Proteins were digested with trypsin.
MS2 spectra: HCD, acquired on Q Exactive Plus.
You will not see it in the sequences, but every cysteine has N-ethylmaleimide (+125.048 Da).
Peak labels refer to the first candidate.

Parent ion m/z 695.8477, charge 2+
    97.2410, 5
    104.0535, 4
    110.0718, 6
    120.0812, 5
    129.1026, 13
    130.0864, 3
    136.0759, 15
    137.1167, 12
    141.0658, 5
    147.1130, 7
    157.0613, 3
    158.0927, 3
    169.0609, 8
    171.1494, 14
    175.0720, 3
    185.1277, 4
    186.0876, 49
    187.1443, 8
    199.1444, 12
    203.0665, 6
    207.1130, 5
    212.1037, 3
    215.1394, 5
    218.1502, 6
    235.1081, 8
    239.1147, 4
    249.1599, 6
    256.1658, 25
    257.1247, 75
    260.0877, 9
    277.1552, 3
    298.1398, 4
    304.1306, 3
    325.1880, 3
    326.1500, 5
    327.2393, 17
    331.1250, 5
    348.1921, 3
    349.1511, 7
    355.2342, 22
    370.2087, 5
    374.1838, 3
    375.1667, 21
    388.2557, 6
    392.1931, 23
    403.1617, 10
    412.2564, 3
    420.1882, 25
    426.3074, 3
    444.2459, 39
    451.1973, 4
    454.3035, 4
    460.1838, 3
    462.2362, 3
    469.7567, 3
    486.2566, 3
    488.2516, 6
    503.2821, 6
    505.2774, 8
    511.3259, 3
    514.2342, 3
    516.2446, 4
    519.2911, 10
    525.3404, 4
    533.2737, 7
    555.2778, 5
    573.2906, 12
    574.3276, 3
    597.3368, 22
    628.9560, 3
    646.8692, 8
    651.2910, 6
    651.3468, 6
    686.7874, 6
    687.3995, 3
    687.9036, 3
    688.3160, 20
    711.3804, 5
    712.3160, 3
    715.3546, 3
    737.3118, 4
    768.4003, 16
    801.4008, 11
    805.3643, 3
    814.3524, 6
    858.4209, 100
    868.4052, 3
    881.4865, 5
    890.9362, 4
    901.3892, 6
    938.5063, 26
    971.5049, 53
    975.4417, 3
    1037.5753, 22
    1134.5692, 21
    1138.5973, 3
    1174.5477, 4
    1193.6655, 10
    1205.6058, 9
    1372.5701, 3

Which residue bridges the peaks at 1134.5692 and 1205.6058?
The spacing of 71.0366 matches alanine (A), whose residue mass is 71.0371.

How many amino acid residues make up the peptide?
Peptide length = 13 residues.

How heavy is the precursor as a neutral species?
Taking the proton mass 1.00728 off the m/z and then multiplying by 2 gives 1389.681 Da.

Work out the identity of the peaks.
y1+ = 147.1130, y4+ = 444.2459, y5+ = 573.2906, y6+ = 688.3160, y7+ = 801.4008, y8+ = 858.4209, y9+ = 971.5049, y9++ = 486.2566, y10+ = 1134.5692, y11+ = 1205.6058, b2+ = 186.0876, b3+ = 257.1247, b4+ = 420.1882, b5+ = 533.2737, y1-H2O+ = 129.1026, y1-NH3+ = 130.0864, y5-H2O+ = 555.2778, b2-NH3+ = 169.0609, b3-H2O+ = 239.1147, b4-NH3+ = 403.1617, b5-NH3+ = 516.2446, a2+ = 158.0927, a4+ = 392.1931, a5+ = 505.2774, internal AY-CO = 207.1130, internal AY = 235.1081, internal YI-CO = 249.1599, internal YI = 277.1552, internal EPA = 298.1398, internal AYI = 348.1921, internal NAY = 349.1511, internal NAYI = 462.2362, imm Y = 136.0759

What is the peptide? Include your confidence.
ANAYIGIDEPAEK (98%)

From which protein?
Phenylalanine--tRNA ligase beta subunit (beta-PheRS, Q9VCA5), residues 314 to 326.

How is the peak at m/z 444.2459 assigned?
The peak at m/z 444.2459 belongs to y4+, i.e. the last 4 residues (PAEK), charge 1+.

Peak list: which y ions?
y1, y4, y5, y6, y7, y8, y9, y10 and y11.

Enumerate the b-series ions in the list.
b2, b3, b4 and b5.